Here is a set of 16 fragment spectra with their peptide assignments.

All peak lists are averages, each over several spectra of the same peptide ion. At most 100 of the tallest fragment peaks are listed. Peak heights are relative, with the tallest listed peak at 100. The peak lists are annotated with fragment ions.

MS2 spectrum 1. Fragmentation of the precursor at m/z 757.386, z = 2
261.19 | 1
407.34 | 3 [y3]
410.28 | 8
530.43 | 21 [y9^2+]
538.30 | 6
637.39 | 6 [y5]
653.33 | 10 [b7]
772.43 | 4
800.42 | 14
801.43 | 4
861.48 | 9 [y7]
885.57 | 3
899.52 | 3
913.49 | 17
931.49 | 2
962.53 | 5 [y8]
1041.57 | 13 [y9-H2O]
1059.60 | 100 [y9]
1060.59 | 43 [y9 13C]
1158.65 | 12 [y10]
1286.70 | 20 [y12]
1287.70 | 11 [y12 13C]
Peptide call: NLGAVPTSHDDFLK
Certainty: high, 99%
Calculated monoisotopic mass: 1512.7573 Da; Bonds covered: 7 of 13

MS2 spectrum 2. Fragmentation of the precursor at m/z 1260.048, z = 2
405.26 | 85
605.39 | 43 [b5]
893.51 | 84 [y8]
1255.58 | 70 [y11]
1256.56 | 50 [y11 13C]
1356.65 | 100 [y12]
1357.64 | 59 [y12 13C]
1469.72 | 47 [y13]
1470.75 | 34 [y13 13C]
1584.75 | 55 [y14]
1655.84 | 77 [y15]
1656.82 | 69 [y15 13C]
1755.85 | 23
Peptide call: LTQDFC[+57.0215]VADLTC[+57.0215]SDTPAGYPC[+57.0215]K
Certainty: fairly high, 90%
Calculated monoisotopic mass: 2518.0814 Da; Bonds covered: 7 of 21

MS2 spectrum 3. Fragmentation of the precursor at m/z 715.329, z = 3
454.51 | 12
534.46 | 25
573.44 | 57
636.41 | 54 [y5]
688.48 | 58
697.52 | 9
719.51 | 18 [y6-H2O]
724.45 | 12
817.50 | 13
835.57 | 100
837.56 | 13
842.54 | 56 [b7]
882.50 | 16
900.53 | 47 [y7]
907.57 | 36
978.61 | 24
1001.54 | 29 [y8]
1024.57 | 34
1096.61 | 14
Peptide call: LHLGEYEWDTYTEAFNR
Certainty: fairly high, 90%
Calculated monoisotopic mass: 2142.9647 Da; Bonds covered: 4 of 16

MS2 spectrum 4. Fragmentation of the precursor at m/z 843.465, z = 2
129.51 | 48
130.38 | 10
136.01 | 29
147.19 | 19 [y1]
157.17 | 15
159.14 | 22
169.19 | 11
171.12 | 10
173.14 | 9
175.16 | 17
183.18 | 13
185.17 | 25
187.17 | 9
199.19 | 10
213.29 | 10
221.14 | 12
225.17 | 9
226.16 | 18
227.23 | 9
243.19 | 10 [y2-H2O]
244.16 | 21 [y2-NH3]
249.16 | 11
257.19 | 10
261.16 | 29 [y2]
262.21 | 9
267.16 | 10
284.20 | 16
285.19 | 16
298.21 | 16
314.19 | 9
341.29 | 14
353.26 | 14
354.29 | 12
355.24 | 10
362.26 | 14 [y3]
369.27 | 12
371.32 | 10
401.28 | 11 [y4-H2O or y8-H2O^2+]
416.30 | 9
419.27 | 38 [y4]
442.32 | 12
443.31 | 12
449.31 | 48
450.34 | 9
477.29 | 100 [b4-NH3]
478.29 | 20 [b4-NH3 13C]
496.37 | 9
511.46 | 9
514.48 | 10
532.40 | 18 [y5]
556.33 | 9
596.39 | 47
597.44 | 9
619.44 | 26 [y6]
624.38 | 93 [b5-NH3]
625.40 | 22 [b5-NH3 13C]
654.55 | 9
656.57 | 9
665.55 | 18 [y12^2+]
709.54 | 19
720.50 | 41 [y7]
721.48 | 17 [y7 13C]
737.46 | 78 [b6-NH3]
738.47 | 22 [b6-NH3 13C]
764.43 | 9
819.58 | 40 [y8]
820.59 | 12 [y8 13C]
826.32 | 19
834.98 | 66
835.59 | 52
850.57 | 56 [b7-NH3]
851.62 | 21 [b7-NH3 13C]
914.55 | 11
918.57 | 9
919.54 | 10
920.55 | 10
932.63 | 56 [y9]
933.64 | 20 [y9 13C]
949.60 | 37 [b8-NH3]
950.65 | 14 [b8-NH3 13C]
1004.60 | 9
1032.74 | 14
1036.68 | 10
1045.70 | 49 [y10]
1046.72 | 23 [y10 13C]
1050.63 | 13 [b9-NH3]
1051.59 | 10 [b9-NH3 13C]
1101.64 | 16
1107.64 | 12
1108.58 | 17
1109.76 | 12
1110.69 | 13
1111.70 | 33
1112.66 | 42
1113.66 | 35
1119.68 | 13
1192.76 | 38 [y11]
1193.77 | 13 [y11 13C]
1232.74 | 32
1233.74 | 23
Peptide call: QVEHFILVTSLGTNK
Certainty: high, 99%
Calculated monoisotopic mass: 1684.9148 Da; Bonds covered: 12 of 14

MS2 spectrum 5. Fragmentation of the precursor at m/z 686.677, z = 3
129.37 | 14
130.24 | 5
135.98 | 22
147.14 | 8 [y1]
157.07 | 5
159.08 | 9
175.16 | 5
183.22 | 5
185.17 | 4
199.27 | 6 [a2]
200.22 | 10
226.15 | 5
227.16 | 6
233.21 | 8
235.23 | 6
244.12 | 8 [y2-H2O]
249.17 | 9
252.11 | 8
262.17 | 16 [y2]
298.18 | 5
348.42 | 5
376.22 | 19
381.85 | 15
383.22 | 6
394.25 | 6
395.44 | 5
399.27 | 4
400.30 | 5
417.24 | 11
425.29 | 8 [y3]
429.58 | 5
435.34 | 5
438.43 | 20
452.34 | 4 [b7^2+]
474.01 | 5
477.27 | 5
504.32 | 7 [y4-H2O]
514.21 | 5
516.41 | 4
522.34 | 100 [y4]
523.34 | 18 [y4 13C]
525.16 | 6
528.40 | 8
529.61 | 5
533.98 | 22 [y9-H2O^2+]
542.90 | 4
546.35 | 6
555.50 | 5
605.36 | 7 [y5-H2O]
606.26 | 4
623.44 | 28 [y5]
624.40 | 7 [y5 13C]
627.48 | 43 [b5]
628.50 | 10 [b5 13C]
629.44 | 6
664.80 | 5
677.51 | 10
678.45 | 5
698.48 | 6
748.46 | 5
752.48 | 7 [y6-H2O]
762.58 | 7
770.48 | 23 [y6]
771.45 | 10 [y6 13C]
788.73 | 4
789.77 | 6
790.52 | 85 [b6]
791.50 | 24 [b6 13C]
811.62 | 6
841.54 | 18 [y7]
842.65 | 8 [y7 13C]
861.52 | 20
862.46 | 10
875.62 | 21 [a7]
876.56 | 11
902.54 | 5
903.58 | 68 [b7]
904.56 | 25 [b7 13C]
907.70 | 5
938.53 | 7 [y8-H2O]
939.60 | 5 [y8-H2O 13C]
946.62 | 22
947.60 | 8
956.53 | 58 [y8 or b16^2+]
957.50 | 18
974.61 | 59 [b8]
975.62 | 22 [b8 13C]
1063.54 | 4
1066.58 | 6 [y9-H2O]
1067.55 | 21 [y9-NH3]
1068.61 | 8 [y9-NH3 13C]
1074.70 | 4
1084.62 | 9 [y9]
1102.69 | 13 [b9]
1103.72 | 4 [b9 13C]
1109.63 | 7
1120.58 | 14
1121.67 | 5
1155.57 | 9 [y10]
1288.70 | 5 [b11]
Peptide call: LLREDYLAQN[+0.9840]AFTPYDK
Certainty: high, 98%
Calculated monoisotopic mass: 2057.0106 Da; Bonds covered: 12 of 16

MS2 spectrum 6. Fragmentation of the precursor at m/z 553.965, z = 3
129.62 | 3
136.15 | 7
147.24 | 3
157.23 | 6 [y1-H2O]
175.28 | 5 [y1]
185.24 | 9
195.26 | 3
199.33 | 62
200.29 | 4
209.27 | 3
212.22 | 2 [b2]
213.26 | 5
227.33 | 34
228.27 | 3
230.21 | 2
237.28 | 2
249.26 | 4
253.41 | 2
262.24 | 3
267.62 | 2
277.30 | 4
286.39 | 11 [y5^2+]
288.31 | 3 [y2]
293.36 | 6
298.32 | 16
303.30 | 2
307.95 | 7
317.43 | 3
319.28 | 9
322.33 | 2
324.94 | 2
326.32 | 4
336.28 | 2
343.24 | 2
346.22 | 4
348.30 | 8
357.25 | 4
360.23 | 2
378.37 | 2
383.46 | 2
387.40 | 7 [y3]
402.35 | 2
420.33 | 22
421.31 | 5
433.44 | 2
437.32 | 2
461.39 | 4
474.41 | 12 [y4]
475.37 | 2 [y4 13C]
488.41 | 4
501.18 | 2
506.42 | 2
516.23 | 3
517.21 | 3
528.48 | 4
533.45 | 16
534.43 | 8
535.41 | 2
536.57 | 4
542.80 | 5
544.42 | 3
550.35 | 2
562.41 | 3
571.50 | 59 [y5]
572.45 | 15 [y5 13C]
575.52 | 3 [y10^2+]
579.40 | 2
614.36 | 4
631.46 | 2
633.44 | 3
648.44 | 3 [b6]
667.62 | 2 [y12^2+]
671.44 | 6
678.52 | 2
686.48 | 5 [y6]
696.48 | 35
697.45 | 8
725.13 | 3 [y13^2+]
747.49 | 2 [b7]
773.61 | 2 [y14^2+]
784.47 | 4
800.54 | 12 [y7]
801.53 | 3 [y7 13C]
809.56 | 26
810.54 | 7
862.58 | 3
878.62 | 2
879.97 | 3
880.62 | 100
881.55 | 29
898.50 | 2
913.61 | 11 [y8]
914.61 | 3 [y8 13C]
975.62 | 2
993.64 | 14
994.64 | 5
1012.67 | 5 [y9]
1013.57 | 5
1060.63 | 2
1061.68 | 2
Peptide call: NPDLAHVLNDPSVLR
Certainty: high, 99%
Calculated monoisotopic mass: 1658.8740 Da; Bonds covered: 13 of 14

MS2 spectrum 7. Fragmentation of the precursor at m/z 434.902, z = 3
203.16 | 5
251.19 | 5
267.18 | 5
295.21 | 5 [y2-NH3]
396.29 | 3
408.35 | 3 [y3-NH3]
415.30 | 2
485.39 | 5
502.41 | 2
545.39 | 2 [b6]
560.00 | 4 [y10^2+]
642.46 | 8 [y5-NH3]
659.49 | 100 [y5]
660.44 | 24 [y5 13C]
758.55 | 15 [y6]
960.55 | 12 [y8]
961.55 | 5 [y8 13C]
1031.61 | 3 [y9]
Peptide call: LASASDVPHIHR
Certainty: fairly high, 90%
Calculated monoisotopic mass: 1301.6840 Da; Bonds covered: 5 of 11

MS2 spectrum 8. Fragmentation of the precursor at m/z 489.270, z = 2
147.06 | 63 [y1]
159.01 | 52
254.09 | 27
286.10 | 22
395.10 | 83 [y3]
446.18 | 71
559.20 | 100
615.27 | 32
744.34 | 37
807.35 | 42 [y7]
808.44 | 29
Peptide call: LGALLDTM[+15.9949]K
Certainty: fairly high, 90%
Calculated monoisotopic mass: 976.5263 Da; Bonds covered: 3 of 8

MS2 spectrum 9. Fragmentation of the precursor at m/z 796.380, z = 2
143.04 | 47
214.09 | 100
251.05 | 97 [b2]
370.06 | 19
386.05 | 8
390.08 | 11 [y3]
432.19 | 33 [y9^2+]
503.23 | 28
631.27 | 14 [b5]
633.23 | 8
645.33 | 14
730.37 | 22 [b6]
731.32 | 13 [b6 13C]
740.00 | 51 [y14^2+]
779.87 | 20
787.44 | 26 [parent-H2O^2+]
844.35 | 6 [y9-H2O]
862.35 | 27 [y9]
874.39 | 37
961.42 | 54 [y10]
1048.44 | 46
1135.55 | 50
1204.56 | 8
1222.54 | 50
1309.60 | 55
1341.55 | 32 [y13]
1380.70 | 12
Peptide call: LHGC[+57.0215]YVVGSAGTDQK
Certainty: fairly high, 90%
Calculated monoisotopic mass: 1590.7460 Da; Bonds covered: 5 of 14

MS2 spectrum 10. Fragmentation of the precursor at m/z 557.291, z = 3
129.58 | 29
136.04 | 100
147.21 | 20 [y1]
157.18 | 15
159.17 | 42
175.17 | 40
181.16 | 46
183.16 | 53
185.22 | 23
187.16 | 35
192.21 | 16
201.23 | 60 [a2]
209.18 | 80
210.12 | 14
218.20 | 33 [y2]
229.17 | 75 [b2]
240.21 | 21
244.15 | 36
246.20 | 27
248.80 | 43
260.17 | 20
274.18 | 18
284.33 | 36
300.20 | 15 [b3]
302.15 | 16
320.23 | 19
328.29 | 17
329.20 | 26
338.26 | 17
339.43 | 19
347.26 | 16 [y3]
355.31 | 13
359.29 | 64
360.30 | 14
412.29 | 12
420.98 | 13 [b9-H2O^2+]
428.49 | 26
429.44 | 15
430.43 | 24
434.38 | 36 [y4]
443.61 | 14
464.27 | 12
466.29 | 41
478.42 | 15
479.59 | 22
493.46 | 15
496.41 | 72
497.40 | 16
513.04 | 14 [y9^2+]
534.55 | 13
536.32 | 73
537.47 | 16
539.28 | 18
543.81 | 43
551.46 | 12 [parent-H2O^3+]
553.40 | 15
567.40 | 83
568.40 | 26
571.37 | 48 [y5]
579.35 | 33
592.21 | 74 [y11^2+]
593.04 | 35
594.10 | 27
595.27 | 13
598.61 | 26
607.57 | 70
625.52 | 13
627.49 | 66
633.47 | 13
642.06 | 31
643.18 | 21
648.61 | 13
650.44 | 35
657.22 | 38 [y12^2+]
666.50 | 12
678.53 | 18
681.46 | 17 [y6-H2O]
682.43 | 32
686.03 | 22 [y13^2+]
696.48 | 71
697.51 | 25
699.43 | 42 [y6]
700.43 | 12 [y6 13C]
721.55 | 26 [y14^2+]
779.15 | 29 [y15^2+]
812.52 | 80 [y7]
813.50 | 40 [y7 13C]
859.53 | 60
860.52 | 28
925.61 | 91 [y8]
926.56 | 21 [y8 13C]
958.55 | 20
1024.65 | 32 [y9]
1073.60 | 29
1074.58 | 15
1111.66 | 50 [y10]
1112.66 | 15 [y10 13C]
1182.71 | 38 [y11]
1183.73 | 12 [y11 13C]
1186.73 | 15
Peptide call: LDAGMASVLLQHSEAK
Certainty: high, 99%
Calculated monoisotopic mass: 1668.8505 Da; Bonds covered: 15 of 15

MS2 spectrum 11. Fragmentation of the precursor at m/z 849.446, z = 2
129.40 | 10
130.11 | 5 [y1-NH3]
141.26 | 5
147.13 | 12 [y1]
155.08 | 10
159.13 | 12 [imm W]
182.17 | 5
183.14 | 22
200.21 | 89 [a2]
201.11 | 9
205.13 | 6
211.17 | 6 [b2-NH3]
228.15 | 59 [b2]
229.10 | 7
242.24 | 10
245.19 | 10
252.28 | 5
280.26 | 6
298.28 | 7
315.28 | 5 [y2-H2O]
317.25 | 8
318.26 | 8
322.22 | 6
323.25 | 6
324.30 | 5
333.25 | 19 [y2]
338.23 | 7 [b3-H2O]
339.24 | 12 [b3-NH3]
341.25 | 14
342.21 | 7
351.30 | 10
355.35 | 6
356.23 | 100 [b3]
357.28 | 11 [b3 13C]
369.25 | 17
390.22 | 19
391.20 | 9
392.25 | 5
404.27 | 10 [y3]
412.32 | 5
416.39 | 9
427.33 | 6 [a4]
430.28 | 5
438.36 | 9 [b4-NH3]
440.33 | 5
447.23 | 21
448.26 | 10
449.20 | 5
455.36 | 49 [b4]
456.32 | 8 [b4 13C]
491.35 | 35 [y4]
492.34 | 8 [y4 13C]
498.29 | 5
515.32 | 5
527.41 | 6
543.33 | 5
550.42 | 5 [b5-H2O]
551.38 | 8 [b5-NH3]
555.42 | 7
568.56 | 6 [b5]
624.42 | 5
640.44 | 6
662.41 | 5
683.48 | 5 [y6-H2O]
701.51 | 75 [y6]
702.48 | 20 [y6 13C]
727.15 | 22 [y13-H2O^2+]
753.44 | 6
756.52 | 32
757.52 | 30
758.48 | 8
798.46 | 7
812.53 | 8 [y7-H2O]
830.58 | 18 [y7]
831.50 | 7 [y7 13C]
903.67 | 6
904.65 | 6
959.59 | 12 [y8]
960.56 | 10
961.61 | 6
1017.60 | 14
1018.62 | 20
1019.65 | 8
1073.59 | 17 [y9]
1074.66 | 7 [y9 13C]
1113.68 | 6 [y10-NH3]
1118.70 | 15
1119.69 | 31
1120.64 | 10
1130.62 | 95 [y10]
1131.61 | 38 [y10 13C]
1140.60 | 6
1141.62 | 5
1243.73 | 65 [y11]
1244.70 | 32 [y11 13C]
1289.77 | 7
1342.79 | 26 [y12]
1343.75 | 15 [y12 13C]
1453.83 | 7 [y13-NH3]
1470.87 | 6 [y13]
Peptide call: NIQVIGNEEPISAWK
Certainty: high, 99%
Calculated monoisotopic mass: 1696.8784 Da; Bonds covered: 12 of 14

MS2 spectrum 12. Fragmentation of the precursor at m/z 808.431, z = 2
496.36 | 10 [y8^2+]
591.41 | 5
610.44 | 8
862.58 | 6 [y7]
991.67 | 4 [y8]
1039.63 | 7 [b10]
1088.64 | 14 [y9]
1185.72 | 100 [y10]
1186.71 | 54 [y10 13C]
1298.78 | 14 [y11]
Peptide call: M[+15.9949]GIIPPETALPWFK
Certainty: fairly high, 90%
Calculated monoisotopic mass: 1614.8480 Da; Bonds covered: 6 of 13

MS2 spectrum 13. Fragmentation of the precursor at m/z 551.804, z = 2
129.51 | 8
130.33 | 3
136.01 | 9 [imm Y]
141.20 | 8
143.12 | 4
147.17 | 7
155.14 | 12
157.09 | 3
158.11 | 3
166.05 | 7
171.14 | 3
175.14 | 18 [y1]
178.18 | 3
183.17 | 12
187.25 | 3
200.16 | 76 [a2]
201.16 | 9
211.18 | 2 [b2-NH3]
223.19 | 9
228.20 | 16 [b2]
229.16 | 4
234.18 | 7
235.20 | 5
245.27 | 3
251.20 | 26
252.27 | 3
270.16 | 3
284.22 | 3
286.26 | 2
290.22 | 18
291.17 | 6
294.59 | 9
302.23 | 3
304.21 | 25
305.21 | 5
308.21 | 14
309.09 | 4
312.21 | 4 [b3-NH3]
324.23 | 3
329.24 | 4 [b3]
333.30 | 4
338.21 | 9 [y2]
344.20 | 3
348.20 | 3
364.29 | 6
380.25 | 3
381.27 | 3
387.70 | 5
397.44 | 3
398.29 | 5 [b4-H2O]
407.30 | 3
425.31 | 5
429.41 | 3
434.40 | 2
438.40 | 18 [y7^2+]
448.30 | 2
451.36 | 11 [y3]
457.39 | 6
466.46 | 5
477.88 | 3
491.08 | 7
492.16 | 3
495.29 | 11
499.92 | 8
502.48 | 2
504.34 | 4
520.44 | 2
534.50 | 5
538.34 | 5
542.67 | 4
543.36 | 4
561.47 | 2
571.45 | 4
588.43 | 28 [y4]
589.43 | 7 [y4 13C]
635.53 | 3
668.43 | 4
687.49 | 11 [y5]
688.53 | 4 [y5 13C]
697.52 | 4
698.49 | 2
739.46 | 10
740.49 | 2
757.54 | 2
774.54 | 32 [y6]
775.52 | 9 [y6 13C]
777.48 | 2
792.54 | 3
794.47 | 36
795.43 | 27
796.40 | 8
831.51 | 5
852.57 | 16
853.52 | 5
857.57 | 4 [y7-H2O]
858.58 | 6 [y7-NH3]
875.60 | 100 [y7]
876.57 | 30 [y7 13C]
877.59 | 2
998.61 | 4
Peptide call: NITSVHIYR
Certainty: high, 99%
Calculated monoisotopic mass: 1101.5931 Da; Bonds covered: 7 of 8

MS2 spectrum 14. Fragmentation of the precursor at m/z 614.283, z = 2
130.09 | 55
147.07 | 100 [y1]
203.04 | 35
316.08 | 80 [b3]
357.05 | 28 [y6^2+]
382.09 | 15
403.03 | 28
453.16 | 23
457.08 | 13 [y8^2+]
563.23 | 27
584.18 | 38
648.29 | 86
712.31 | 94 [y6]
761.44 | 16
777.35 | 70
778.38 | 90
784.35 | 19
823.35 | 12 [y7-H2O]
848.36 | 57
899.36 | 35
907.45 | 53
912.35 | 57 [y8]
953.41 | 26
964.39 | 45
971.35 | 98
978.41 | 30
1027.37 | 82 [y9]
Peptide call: LSDAESM[+15.9949]M[+15.9949]ALK
Certainty: fairly high, 90%
Calculated monoisotopic mass: 1226.5523 Da; Bonds covered: 4 of 10

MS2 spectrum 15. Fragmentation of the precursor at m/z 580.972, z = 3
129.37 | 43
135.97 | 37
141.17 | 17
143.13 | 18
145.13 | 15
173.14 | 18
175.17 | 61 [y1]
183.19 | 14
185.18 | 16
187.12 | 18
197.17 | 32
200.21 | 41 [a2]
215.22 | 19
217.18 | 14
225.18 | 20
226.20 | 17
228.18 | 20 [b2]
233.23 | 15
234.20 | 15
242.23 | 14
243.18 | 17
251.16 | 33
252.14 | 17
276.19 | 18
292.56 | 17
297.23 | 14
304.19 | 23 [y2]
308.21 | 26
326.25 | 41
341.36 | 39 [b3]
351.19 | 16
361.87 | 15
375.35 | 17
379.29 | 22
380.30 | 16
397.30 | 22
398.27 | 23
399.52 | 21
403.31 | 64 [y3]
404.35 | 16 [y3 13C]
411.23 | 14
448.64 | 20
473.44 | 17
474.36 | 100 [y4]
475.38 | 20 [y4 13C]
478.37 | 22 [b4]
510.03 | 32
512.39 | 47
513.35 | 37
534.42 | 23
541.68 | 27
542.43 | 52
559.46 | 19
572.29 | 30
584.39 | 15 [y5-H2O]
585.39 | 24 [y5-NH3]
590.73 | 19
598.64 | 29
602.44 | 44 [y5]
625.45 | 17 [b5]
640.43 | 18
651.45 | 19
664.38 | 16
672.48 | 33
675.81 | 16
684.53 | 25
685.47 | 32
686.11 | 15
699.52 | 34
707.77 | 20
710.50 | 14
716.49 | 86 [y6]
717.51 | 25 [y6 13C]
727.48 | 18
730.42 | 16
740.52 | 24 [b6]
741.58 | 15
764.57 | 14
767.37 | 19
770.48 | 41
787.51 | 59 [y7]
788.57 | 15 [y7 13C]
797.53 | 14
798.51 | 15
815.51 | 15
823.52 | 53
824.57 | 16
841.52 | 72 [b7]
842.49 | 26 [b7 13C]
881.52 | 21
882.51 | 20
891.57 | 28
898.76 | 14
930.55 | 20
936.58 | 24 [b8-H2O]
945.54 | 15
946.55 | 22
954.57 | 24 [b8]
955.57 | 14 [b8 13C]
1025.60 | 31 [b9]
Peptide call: NIIHFN[+0.9840]TLANQAVER
Certainty: high, 98%
Calculated monoisotopic mass: 1739.8955 Da; Bonds covered: 13 of 14

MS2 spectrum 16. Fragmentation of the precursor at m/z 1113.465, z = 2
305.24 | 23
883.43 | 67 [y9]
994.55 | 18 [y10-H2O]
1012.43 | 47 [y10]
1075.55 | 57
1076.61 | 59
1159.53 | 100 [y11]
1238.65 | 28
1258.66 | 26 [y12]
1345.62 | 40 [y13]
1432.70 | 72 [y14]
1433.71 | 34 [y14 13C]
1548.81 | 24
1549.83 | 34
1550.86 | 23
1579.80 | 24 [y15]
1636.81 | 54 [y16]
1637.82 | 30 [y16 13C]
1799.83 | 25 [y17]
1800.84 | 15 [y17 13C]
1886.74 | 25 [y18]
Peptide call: NPQSYGFSSVFETC[+57.0215]C[+57.0215]GSGGGK
Certainty: high, 99%
Calculated monoisotopic mass: 2224.9154 Da; Bonds covered: 10 of 20

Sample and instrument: Material from Zea mays was analysed. Ion dissociation was performed by HCD. MS2 resolution: low (0.5 m/z tolerance).